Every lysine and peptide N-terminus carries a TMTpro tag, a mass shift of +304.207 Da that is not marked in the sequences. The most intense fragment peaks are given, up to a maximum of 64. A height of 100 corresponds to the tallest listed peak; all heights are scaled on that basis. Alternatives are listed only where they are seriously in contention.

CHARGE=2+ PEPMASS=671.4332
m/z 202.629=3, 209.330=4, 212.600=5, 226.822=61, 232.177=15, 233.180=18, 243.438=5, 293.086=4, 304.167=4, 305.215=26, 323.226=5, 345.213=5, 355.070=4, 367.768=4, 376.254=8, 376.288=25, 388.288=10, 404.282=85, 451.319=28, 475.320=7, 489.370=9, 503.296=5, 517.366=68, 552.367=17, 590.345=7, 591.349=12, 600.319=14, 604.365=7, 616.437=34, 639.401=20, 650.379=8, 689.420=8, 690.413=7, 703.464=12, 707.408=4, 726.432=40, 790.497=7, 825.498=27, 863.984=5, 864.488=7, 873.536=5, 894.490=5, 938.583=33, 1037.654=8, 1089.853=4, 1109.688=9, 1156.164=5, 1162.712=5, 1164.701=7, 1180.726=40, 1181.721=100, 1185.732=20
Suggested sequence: VLVSSTK - almost certain, 99%
Modified residues: only the fixed ones
Formula: C48[13C]14H110N10[15N]4O17
Share of listed intensity explained: 49%
Backbone bonds with an ion: 6 of 6
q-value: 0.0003
Residues the ladder does not order: none
Annotated peaks:
m/z 202.629=3 <n/a>, 209.330=4 <n/a>, 212.600=5 <n/a>, 226.822=61 <n/a>, 232.177=15 <n/a>, 233.180=18 <n/a>, 243.438=5 <n/a>, 293.086=4 <n/a>, 304.167=4 <n/a>, 305.215=26 <intact tag>, 323.226=5 <n/a>, 345.213=5 <n/a>, 355.070=4 <n/a>, 367.768=4 <n/a>, 376.254=8 <n/a>, 376.288=25 <a1>, 388.288=10 <n/a>, 404.282=85 <b1>, 451.319=28 <y1>, 475.320=7 <n/a>, 489.370=9 <a2>, 503.296=5 <n/a>, 517.366=68 <b2>, 552.367=17 <y2>, 590.345=7 <n/a>, 591.349=12 <n/a>, 600.319=14 <n/a>, 604.365=7 <n/a>, 616.437=34 <b3>, 639.401=20 <y3>, 650.379=8 <n/a>, 689.420=8 <n/a>, 690.413=7 <n/a>, 703.464=12 <b4>, 707.408=4 <n/a>, 726.432=40 <y4>, 790.497=7 <b5>, 825.498=27 <y5>, 863.984=5 <n/a>, 864.488=7 <n/a>, 873.536=5 <b6-H2O>, 894.490=5 <n/a>, 938.583=33 <y6>, 1037.654=8 <n/a>, 1089.853=4 <n/a>, 1109.688=9 <n/a>, 1156.164=5 <n/a>, 1162.712=5 <n/a>, 1164.701=7 <n/a>, 1180.726=40 <n/a>, 1181.721=100 <n/a>, 1185.732=20 <n/a>

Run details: The protease used was trypsin. What were the spectra measured on? Orbitrap Fusion Lumos.